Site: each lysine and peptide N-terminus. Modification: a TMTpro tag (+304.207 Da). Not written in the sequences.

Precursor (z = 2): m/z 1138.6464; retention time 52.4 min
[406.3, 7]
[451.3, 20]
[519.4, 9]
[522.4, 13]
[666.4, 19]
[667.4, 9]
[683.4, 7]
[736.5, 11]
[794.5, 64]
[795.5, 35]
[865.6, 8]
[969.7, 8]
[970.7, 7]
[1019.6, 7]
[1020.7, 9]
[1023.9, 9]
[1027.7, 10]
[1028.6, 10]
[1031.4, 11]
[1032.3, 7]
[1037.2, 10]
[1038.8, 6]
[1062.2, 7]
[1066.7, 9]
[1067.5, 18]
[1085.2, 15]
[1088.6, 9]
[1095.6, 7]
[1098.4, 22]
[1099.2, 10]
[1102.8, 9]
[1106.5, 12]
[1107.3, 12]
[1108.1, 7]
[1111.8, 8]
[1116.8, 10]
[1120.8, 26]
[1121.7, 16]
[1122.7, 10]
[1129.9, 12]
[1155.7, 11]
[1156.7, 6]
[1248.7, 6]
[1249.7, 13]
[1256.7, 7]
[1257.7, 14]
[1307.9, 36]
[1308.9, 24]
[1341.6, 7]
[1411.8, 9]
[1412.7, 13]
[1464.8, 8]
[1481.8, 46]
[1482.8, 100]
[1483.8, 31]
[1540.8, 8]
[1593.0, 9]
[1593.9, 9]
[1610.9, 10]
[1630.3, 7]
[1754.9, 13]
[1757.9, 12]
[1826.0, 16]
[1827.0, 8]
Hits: {"TLFQPQTGAYQ[Deamidated]TLAK": "likely", "TLFQPQ[Deamidated]TGAYQTLAK": "long shot", "TLFQ[Deamidated]PQTGAYQTLAK": "long shot"}
Too few site-determining ions to place the modification firmly.
Organism: Homo sapiens
Assigned peaks (top candidate): b1 406.3; y1 451.3; b2 519.4; y2 522.4; b3 666.4; b3 isotope 667.4; y4 736.5; b4 794.5; b4 isotope 795.5; y5 865.6; b6 1019.6; y6 1028.6; prec-H2O++ 1129.9; b9 1248.7; y9 1257.7; b10 1411.8; y11-H2O 1464.8; y11 1482.8; y11 isotope 1483.8; b11 1540.8; y12 1610.9; b13 1754.9; y13 1757.9; b14 1826.0; b14 isotope 1827.0

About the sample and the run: The biological source of the sample is Homo sapiens. Sample details: strain: HEK293T; material: cultured cells; extract: AHA-labelled newly synthesized proteins, streptavidin enrichment. Enzyme used for proteolysis: trypsin. MS instrument: Orbitrap Fusion Lumos | fragmentation: CID. Low-resolution MS/MS; allow 0.5 m/z on fragment masses.